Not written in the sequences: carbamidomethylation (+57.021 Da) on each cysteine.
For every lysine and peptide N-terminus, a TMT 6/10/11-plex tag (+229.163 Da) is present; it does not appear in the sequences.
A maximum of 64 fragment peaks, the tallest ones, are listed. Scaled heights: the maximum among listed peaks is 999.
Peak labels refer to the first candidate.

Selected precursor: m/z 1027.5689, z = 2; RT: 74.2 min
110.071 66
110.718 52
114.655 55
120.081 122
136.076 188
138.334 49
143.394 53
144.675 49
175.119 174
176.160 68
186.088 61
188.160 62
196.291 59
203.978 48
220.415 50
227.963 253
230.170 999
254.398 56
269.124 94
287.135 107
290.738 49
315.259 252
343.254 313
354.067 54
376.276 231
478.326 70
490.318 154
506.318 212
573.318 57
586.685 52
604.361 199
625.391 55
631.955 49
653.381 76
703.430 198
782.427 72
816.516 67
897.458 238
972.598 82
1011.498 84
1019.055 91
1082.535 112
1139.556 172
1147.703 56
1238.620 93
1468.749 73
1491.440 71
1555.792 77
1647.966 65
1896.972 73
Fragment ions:
120.081,imm. F
136.076,imm. Y
186.088,internal NA
230.170,whole tag
315.259,a1
343.254,b1
376.276,y1
478.326,a2
490.318,y2
506.318,b2
604.361,y3
625.391,a3
653.381,b3
703.430,y4
782.427,b4
816.516,y5
897.458,b5
972.598,y7
1011.498,b6
1019.055,prec-17^2
1082.535,b7
1139.556,b8
1238.620,b9
Proposed sequence: IYFEDNAGVIVNNK (very strong, 99%)
Precursor error: -0.8 ppm | Intensity explained: 68% | Cleavages seen: 13 of 13 | Precursor neutral mass: 2053.123 Da | Peptide ends: one end was not made by the enzyme | Stretches of unproven order: none

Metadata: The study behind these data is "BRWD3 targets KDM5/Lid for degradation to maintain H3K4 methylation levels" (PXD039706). Species: Drosophila melanogaster. Conditions of this sample: material: embryos; time: 18-24 h after egg laying; extract: anti-HA immunoprecipitation; mixed conditions: BRWD3-HA IP and Oregon-R control IP, 3 replicates each. The proteins had been digested by trypsin. Acquisition details: instrument Orbitrap Fusion, fragmentation HCD.